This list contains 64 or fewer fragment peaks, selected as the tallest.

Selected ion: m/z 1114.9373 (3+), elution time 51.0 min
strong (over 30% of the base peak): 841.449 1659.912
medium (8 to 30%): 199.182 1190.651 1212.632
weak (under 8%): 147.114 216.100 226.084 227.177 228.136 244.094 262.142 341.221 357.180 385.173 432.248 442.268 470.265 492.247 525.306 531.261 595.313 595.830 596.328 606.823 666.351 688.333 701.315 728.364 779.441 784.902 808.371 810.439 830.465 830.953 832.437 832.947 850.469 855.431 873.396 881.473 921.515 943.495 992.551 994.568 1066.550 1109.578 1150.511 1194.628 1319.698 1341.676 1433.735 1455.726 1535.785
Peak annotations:
* 1659.91 = y16+
* 1190.65 = y12+
* 341.22 = internal IIN
* 244.09 = b2+
* 666.35 = y6+
* 470.27 = internal IINE
* 262.14 = y2+
* 595.31 = y5+
* 432.25 = y4+
* 596.33 = y12++ isotope
* 850.47 = y8+
* 226.08 = b2-H2O+
* 779.44 = y7+
* 595.83 = y12++
* 1433.74 = y14+
* 357.18 = internal INE
* 921.52 = y9+
* 216.10 = a2+
* 1319.70 = y13+
* 147.11 = y1+
* 525.31 = internal PTAAAI
* 992.55 = y10+
* 830.47 = y16++
Sequences that fit:
1. [Carbamyl]-Q[Deamidated]ATKDAGTITGLNVLRIINEPTAAAIAYGLDK (prob. 0.55)
2. [Carbamyl]-QATKDAGTITGLN[Deamidated]VLRIINEPTAAAIAYGLDK (prob. 0.20)
3. [Carbamyl]-QATKDAGTITGLNVLRIINEPTAAAIAYGLDK selected as M+1 (prob. 0.10)
Measured neutral mass: 3341.790 Da

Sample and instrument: Organism of origin: Homo sapiens. Proteins were proteolysed with trypsin. Fragment ions were generated by HCD.